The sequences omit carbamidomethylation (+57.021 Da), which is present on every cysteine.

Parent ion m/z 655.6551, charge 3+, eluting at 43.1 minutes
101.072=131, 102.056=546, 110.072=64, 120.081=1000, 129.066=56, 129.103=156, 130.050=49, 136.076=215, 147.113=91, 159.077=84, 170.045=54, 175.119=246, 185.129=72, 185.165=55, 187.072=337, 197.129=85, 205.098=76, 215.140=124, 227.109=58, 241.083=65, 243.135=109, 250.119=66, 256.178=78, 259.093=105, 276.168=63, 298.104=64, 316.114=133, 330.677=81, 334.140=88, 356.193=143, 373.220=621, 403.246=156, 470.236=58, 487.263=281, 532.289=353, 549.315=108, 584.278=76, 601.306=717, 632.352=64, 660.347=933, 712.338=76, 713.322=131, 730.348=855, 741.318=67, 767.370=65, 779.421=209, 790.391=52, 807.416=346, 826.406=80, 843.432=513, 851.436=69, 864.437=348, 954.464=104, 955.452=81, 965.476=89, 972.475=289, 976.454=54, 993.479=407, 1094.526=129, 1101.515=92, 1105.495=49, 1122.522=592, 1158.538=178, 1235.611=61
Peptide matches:
* RVFEQFGEELENNPTR | 0.99
Precursor error: +2.4 ppm; Matched intensity: 89%; Backbone bonds with an ion: 14 of 15; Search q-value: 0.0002; Source protein: Uncharacterized protein LOC116294664 isoform X1 (LOC116294664, A0A6P8HZX9); Location: 443-458; Observed mass: 1963.943 Da; Residues the ladder does not order: R1-V2
Fragment matches:
imm Q 101.07
imm E 102.06
imm F 120.08
GE-CO internal 159.08
y1 175.12
GE internal 187.07
FG internal 205.10
EL-CO internal 215.14
EE-H2O internal 241.08
EL internal 243.14
b2 256.18
EE internal 259.09
y2 276.17
GEE-H2O internal 298.10
GEE internal 316.11
b5++ 330.68
FGE internal 334.14
y3-NH3 356.19
y3 373.22
b3 403.25
y4-NH3 470.24
y4 487.26
b4 532.29
y5-NH3 584.28
y5 601.31
a5 632.35
b5 660.35
y6-H2O 712.34
y6-NH3 713.32
y6 730.35
a6 779.42
b6-NH3 790.39
b6 807.42
y7-NH3 826.41
y7 843.43
b7 864.44
y8-H2O 954.46
y8-NH3 955.45
y8 972.48
b8-NH3 976.45
b8 993.48
a9 1094.53
y9 1101.52
b9-NH3 1105.50
b9 1122.52
y10 1158.54
b10 1235.61

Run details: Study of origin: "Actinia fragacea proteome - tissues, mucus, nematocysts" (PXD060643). The sample material stems from Actinia fragacea. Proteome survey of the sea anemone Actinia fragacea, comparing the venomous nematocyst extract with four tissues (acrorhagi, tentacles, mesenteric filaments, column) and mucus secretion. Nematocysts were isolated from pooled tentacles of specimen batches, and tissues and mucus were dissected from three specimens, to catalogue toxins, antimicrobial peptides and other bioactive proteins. The sample: extract: SDT buffer protein extract, trypsin digest. Proteins were subjected to digestion with trypsin. Fragmentation by HCD; spectra measured on Q Exactive HF.